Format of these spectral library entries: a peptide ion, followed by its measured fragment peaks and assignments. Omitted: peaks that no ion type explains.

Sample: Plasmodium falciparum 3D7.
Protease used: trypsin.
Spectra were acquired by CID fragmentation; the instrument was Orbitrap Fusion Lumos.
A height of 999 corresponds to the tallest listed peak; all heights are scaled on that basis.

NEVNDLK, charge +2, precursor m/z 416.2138
  129.1024   34 y1-H2O
  130.0866   11 y1-NH3
  147.1131   35 y1
  216.0983   174 a2
  226.0827   279 b2-H2O
  227.0658   14 b2-NH3
  242.1868   30 y2-H2O
  244.0931   344 b2
  260.1974   330 y2
  326.1344   30 b3-NH3
  343.1616   167 b3
  350.1878   22 y6-H2O++
  359.1933   10 y6++
  375.2242   34 y3
  472.2427   13 y4-NH3
  489.2677   421 y4
  554.2219   21 b5-H2O
  555.2062   35 b5-NH3
  572.2321   140 b5
  588.3362   999 y5
  668.2895   12 b6-NH3
  717.3785   28 y6
Match probability: 99%

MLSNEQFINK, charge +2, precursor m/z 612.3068
  202.0829   11 internal SN
  217.1371   250 a2
  244.1299   33 y2-NH3
  245.1322   146 b2
  261.1562   225 y2
  332.1640   38 b3
  374.2404   124 y3
  428.1998   20 b4-H2O
  429.1806   14 b4-NH3
  446.2105   16 b4
  481.2418   76 y8-H2O++
  481.7334   33 y8-NH3++
  490.2462   93 y8++
  504.2852   12 y4-NH3
  521.3085   225 y4
  537.7853   45 y9-H2O++
  546.7877   144 y9++
  558.2265   47 b5-NH3
  575.2485   80 b5
  632.3466   43 y5-NH3
  649.3665   212 y5
  685.2957   15 b6-H2O
  686.2789   48 b6-NH3
  703.3063   58 b6
  760.3950   17 y6-H2O
  778.4079   118 y6
  832.3676   25 b7-H2O
  833.3505   96 b7-NH3
  850.3752   45 b7
  892.4537   180 y7
  945.4445   38 b8-H2O
  946.4333   93 b8-NH3
  961.4800   46 y8-H2O
  962.4632   66 y8-NH3
  963.4626   99 b8
  979.4841   999 y8
  1077.5056   41 b9
  1092.5660   71 y9
Match probability: 99%